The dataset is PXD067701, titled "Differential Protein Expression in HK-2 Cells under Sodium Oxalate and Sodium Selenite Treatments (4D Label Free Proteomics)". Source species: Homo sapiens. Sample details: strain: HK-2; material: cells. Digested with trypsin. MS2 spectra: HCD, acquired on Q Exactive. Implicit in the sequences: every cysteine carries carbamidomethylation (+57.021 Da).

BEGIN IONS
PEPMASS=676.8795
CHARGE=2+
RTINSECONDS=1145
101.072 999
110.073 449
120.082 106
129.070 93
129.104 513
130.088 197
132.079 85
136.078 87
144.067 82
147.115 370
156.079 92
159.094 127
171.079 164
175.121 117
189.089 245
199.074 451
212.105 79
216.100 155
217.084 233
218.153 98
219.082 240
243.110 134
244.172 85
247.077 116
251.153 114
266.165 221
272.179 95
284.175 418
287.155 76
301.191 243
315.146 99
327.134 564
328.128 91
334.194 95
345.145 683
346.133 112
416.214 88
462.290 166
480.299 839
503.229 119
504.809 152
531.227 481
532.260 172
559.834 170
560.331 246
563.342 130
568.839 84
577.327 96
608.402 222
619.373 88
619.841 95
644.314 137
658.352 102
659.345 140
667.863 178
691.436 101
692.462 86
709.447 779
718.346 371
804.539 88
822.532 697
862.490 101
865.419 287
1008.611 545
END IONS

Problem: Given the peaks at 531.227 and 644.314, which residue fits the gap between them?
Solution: A difference of 113.087 is observed; it matches leucine or isoleucine (L/I), residue mass 113.084.

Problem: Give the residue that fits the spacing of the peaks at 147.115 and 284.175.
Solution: The interval measures 137.060 and matches histidine (H), residue mass 137.059.

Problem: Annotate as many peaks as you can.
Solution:
| m/z | ion |
|---|---|
| 147.115 | y1 |
| 284.175 | y2 |
| 480.299 | y4 |
| 608.402 | y5 |
| 709.447 | y6 |
| 822.532 | y7 |
| 1008.611 | y8 |
| 504.809 | y8(2+) |
| 568.839 | y9(2+) |
| 217.084 | b2 |
| 345.145 | b3 |
| 531.227 | b4 |
| 644.314 | b5 |
| 129.104 | y1-18 |
| 130.088 | y1-17 |
| 266.165 | y2-18 |
| 462.290 | y4-18 |
| 691.436 | y6-18 |
| 559.834 | y9-18(2+) |
| 560.331 | y9-17(2+) |
| 199.074 | b2-18 |
| 327.134 | b3-18 |
| 189.089 | a2 |
| 503.229 | a4 |
| 334.194 | int(PVH) |
| 101.072 | Q immonium |
| 110.073 | H immonium |
| 159.094 | W immonium |

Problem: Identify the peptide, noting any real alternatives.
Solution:
1. DTQWITKPVHK	0.99

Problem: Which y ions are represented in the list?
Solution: y1, y2, y4, y5, y6, y7, y8 and y9.

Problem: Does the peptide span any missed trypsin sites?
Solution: Zero missed sites.

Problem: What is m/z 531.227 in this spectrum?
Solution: Peak m/z 531.227 -> b4: the first 4 residues (DTQW), charge 1+.

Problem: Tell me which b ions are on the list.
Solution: b2, b3, b4 and b5.